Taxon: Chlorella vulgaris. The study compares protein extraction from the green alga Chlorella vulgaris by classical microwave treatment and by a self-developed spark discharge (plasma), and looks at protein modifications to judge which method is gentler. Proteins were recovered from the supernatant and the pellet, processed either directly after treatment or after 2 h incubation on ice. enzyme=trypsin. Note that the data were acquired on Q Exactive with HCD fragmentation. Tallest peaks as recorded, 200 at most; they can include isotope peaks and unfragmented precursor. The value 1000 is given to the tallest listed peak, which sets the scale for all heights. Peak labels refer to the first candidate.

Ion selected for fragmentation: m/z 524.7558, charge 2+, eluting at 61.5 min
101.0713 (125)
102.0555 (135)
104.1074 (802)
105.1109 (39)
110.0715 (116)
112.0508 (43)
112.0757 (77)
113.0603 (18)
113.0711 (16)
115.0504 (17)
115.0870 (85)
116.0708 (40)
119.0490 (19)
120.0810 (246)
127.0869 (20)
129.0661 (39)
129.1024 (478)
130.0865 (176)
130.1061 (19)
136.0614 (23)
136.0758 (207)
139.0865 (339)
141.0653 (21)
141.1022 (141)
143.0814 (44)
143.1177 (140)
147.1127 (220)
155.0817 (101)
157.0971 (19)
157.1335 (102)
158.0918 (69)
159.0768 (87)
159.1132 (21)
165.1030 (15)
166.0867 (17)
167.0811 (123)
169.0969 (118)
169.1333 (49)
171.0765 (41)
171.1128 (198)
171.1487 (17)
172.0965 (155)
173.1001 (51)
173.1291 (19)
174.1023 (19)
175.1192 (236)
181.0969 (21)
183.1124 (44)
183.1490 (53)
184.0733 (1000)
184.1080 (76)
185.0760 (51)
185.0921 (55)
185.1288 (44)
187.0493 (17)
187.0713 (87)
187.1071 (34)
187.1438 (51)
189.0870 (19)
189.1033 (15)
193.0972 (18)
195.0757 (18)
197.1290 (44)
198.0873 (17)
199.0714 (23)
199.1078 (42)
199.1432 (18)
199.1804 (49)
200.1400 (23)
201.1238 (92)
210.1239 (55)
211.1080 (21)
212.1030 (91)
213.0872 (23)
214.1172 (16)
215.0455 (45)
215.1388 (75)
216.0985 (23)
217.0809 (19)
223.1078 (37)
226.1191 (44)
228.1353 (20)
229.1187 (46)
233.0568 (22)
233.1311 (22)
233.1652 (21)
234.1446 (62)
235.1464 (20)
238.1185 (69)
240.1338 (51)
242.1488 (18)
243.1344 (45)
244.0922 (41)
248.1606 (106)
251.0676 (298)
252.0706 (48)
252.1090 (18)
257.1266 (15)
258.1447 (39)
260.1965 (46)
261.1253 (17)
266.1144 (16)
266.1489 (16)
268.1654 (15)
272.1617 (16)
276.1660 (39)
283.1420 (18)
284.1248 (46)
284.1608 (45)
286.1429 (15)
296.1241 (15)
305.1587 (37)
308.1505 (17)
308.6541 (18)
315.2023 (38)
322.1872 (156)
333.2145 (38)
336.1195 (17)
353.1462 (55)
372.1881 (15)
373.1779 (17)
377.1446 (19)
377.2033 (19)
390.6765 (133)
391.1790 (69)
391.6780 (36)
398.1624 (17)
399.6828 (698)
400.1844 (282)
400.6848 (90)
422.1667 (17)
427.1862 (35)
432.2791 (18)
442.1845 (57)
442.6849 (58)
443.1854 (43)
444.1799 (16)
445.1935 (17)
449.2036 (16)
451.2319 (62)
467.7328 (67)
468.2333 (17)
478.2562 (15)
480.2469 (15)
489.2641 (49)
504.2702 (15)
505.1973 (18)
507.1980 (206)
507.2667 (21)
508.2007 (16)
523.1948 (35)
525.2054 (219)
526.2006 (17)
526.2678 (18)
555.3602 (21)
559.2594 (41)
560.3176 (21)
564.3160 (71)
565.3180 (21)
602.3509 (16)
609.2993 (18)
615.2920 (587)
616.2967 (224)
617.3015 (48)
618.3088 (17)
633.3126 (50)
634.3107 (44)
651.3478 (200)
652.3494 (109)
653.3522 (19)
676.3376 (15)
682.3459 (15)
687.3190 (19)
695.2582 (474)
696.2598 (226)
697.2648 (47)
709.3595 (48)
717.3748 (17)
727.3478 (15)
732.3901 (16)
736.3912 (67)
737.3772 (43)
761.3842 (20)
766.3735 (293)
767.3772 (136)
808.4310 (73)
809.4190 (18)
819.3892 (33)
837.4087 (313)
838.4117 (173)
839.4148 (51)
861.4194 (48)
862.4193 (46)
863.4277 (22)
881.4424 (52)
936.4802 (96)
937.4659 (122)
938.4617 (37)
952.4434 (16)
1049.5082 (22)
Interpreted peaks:
175.1192,y1 +R
322.1872,y2 +F
451.2319,y3 +E
564.3160,y4 +L
651.3478,y5 +S
766.3735,y6 +D
837.4087,y7 +A
467.7328,y8^2 +P
115.0504,b1 +(+57.02)-G
212.1030,b2 +P
283.1420,b3 +A
398.1624,b4 +D
158.0918,y1-17
305.1587,y2-17
819.3892,y7-18
184.1080,a2
102.0555,imm E
120.0810,imm F
468.2333,y8^2 iso1
565.3180,y4 iso1
652.3494,y5 iso1
653.3522,y5 iso2
767.3772,y6 iso1
838.4117,y7 iso1
839.4148,y7 iso2
Proposed peptide: (+57.02)-GPADSLEFR (0.85)
Formula: C45H69N13O16 | Calculated monoisotopic mass: 1047.4985 Da | Error: -1.4 ppm | Share of listed intensity explained: 17% | Bonds covered: 8 of 8 | From protein: inorganic diphosphatase (D9Q98_002964, A0A9D4TVP2) | Protein positions: 55-63